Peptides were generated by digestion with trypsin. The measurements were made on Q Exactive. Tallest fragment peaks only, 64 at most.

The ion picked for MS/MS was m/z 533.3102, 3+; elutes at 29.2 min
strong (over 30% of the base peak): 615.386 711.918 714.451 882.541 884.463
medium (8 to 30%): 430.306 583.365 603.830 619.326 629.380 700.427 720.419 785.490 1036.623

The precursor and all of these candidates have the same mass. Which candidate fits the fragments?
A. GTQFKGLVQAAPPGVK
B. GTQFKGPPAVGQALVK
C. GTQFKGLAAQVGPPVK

B; GTQFKGPPAVGQALVK. The counts of b and y ions that match are 3 for A, 9 for B and 3 for C.

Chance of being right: 99%
Ions assigned: 430.31 [y4]; 615.39 [y6]; 619.33 [b6]; 711.92 [y14-NH3^2]; 714.45 [y7]; 720.42 [y14^2]; 785.49 [y8]; 882.54 [y9]; 884.46 [b9]; 1036.62 [y11]